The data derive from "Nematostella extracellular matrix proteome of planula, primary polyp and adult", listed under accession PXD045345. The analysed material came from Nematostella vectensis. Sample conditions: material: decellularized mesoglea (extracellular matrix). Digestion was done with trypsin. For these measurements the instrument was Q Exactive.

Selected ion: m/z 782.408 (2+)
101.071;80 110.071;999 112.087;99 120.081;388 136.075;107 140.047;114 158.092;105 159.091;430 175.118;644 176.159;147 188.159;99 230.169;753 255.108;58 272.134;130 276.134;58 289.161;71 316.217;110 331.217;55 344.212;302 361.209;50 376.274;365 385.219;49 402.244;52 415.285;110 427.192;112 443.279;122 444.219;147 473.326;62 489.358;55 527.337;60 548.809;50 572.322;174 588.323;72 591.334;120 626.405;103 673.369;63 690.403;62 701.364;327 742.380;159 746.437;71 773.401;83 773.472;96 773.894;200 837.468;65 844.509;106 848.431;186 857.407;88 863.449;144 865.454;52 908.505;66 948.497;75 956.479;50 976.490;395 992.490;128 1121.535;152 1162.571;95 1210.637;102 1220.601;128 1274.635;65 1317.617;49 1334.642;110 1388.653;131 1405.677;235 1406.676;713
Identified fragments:
175.118: y1
289.161: y2
402.244: y3
588.323: y4
863.449: y6
992.490: y7
1121.535: y8
1220.601: y9
344.212: b1
443.279: b2
572.322: b3
701.364: b4
848.431: b5
976.490: b6
1162.571: b7
158.092: y1-NH3
272.134: y2-NH3
385.219: y3-NH3
316.217: a1
415.285: a2
673.369: a4
948.497: a6
773.401: prec-H2O(2+)
773.894: prec-NH3(2+)
276.134: int. FQ
101.071: imm Q
112.087: imm R-NH3
120.081: imm F
159.091: imm W
230.169: whole tag
Proposed sequence: [TMT6plex]-NVEEFQWLNR
Certainty: very strong
Modified residues: a TMT 6/10/11-plex tag on the N-terminus
Share of listed intensity explained: 54%
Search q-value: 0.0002
Protein match: cyclin-dependent kinase (NEMVEDRAFT_v1g105784, A7S5Y1)
Position in protein: 146-155
Protein's organism: Nematostella vectensis
Observed mass: 1562.801 Da
Order not shown by the fragments: none